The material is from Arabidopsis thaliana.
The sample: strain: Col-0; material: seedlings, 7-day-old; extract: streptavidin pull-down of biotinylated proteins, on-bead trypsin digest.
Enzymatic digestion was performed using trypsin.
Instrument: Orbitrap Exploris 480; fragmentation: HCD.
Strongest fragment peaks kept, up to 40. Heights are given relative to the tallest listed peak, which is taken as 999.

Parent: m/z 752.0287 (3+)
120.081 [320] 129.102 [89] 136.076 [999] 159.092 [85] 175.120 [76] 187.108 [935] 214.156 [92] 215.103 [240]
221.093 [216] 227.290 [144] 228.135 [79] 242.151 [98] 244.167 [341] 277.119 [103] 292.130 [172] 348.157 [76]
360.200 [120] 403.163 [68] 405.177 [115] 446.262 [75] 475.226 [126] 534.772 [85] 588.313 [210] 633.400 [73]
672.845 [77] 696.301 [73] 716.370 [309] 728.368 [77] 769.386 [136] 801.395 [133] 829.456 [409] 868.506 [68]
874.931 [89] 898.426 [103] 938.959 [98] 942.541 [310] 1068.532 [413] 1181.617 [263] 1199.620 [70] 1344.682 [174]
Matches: {"DVYGAFEQYLGLEHADTTPK": "very high"}
Molecular formula: C102H148N24O34; Intensity explained: 69%; Bond coverage: 11 of 19; Observed mass: 2253.064 Da
Fragment assignments: 120.081 (imm(F)), 129.102 (y1-18), 136.076 (imm(Y)), 187.108 (a2), 215.103 (b2), 221.093 (int YG), 244.167 (y2), 277.119 (int FE), 292.130 (int QY), 348.157 (int AFE), 405.177 (int FEQ), 446.262 (y4), 534.772 (y10(2+)), 672.845 (y12(2+)), 728.368 (y13-17(2+)), 769.386 (y7), 801.395 (y14(2+)), 874.931 (y15(2+)), 898.426 (y8), 938.959 (y17(2+)), 1068.532 (y10), 1181.617 (y11), 1344.682 (y12)